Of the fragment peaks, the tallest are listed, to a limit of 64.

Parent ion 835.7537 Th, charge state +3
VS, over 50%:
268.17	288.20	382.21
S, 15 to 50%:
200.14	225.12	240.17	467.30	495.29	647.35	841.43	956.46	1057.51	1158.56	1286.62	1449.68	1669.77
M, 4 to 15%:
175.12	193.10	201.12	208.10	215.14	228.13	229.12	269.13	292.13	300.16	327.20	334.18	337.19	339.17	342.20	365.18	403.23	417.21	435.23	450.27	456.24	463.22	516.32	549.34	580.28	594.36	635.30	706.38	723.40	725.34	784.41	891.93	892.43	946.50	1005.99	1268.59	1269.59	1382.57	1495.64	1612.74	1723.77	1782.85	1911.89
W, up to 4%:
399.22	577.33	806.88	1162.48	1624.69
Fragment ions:
  382.21 b_3
  288.20 y_2
  268.17 b_2
  841.43 y_7
  1158.56 y_10
  495.29 b_4
  240.17 a_2
  1449.68 y_12
  1286.62 y_11
  1057.51 y_9
  956.46 y_8
  1669.77 y_14
  467.30 a_4
  647.35 y_5
  200.14 internal NI-CO
  403.23 y_3
  1269.59 y_11-NH3
  175.12 y_1
  365.18 b_3-NH3
  228.13 internal NI
  229.12 internal VE
  594.36 b_5
  723.40 b_6
  292.13 internal YQ
  784.41 y_6
  725.34 y_12++
  456.24 internal NIVE
  327.20 internal NIV
  516.32 y_4
  1268.59 y_11-H2O
  1612.74 y_13
  892.43 y_15++ isotope
  1782.85 y_15
  891.93 y_15++
  334.18 internal LGY
  201.12 internal VE-CO
  706.38 b_6-NH3
  342.20 internal IVE
  1005.99 y_17++
  635.30 y_11-NH3++
  1911.89 y_16
  463.22 internal ELGY
  300.16 internal ELG
  399.22 internal VELG
  577.33 b_5-NH3
  806.88 y_13++
Candidate: (+26.02)-IQNIVELGYYQTTDGHMIDLR
Confidence: fairly high, 85%
Could also be: none found
Calculated mass: 2504.2370 Da
Matched intensity: 89%
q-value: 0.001
Protein: Larval serum protein 1 alpha chain (Lsp1alpha, P11995)
Precursor neutral mass: 2504.239 Da
Order not fixed by the main ion series: I1-Q2

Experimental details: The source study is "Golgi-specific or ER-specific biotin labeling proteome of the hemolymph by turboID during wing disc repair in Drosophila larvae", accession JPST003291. Sampled organism(s): Drosophila melanogaster. Sample conditions: material: larval hemolymph; genotype: fat body Mgat2-V5-TurboID (Golgi-targeted); treatment: wing disc ablation. Peptides were generated by digestion with trypsin. Run on Q Exactive, fragmented with HCD.